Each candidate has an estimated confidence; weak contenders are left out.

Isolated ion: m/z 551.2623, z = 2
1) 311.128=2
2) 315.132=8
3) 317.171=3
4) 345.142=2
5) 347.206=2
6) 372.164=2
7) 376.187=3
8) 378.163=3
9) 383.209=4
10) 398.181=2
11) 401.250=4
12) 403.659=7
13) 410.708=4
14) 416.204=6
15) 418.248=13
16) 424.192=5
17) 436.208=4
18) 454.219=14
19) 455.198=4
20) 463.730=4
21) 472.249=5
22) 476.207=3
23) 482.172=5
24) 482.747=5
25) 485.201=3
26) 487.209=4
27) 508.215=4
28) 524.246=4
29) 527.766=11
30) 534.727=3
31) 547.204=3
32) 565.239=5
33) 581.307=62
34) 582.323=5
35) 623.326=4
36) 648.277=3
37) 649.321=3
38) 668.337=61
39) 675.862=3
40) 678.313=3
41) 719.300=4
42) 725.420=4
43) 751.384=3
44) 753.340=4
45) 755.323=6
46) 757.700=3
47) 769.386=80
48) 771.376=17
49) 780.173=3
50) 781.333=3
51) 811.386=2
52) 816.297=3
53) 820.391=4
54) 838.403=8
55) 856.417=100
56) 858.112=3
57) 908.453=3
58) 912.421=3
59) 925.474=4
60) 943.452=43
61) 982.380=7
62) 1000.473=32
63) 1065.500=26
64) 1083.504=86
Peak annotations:
347.206	y3
581.307	y5
668.337	y6
769.386	y7
856.417	y8
943.452	y9
1000.473	y10
755.323	b8
838.403	y8-H2O
315.132	b4-H2O
Ranking:
- TGSSTSYAATR (99%)
Modifications: none
Molecular formula: C44H72N14O19
Error: +0.2 ppm
Explained intensity: 54%
Bond coverage: 7 of 10
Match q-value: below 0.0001
Observed mass: 1100.510 Da
Order not fixed by the main ion series: Y7-A8, A9-R11

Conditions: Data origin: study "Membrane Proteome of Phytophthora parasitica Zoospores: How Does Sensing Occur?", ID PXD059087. The sample was taken from Phytophthora nicotianae. The proteins underwent trypsin digestion. The instrument in this experiment was timsTOF Pro.